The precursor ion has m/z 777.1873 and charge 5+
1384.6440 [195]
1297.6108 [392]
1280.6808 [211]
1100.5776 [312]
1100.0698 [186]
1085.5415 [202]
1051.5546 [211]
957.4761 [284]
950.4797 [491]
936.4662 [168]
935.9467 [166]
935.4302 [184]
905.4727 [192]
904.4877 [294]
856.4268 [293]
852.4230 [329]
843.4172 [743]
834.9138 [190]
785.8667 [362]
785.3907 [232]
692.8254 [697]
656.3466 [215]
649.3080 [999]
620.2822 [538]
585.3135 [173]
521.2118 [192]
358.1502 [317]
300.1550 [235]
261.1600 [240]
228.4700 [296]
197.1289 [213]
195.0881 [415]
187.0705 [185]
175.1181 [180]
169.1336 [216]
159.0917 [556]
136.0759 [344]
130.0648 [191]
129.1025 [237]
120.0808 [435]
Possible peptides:
#1 GHYYVPLLRAEETSSPVIGELWSPDQTAEASHVSR - almost certain
Formula: C172H261N47O56; Error: -0.5 ppm; Matched intensity: 77%; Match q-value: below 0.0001; Precursor neutral mass: 3880.900 Da
Marked peaks:
1384.6440 [195] (y13)
1297.6108 [392] (y12)
1280.6808 [211] (unassigned)
1100.5776 [312] (b20++ isotope)
1100.0698 [186] (b20++)
1085.5415 [202] (y10)
1051.5546 [211] (unassigned)
957.4761 [284] (y9)
950.4797 [491] (b17++)
936.4662 [168] (unassigned)
935.9467 [166] (unassigned)
935.4302 [184] (y17++)
905.4727 [192] (unassigned)
904.4877 [294] (unassigned)
856.4268 [293] (y8)
852.4230 [329] (b15++)
843.4172 [743] (b15-H2O++)
834.9138 [190] (unassigned)
785.8667 [362] (y14++)
785.3907 [232] (y7)
692.8254 [697] (y13++)
656.3466 [215] (y6)
649.3080 [999] (y12++)
620.2822 [538] (b5)
585.3135 [173] (y5)
521.2118 [192] (b4)
358.1502 [317] (b3)
300.1550 [235] (IGE internal)
261.1600 [240] (unassigned)
228.4700 [296] (unassigned)
197.1289 [213] (VP internal)
195.0881 [415] (b2)
187.0705 [185] (GE internal)
175.1181 [180] (y1)
169.1336 [216] (VP-CO internal)
159.0917 [556] (imm. W)
136.0759 [344] (imm. Y)
130.0648 [191] (unassigned)
129.1025 [237] (unassigned)
120.0808 [435] (unassigned)

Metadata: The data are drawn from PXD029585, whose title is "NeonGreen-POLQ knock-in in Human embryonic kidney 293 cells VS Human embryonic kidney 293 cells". The biological source of the sample is Homo sapiens. Experimental condition: strain: HEK-293T; material: nuclear extract; extract: mNeonGreen-Trap immunoprecipitation. The digestion used trypsin. Fragmentation by HCD; spectra measured on Orbitrap Exploris 480.